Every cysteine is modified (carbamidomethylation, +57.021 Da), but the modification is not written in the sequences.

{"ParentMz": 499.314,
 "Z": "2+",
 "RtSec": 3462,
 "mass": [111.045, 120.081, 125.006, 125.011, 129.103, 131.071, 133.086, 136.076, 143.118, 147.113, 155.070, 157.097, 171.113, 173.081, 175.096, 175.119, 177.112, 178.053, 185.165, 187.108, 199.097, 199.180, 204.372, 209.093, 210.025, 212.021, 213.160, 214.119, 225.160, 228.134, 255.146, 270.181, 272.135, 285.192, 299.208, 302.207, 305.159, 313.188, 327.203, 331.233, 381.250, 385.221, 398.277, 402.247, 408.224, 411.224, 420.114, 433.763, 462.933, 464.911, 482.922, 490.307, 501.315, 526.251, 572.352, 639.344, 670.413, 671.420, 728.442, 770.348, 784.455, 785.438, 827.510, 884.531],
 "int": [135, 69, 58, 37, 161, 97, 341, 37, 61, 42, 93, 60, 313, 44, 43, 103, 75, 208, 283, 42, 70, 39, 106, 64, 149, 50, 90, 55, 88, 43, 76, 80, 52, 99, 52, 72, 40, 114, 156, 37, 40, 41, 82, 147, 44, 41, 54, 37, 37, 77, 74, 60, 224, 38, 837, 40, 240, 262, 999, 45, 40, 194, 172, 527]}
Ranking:
* IGVGVAVLNR, almost certain, 99%
Modifications: none
Molecular formula: C44H80N14O12
Explained intensity: 60%
Bond coverage: 8 of 9
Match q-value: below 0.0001
Taxon: Homo sapiens
Precursor neutral mass: 996.613 Da
Order not shown by the fragments: L8-N9
Matched peaks: int. GV-CO = 129.103, a2 = 143.118, int. GV = 157.097, b2 = 171.113, y1 = 175.119, int. VL-CO = 185.165, int. VL = 213.160, int. GVG = 214.119, int. LN = 228.134, b3 = 270.181, y2-NH3 = 272.135, a4 = 299.208, int. GVGV = 313.188, b4 = 327.203, y3-NH3 = 385.221, y3 = 402.247, prec-H2O 2+ = 490.307, y4 = 501.315, y5 = 572.352, y6 = 671.420, y7 = 728.442, y8 = 827.510, y9 = 884.531

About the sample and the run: The sample was taken from Homo sapiens. Enzymatic digestion was performed using trypsin. Fragmentation was done with HCD.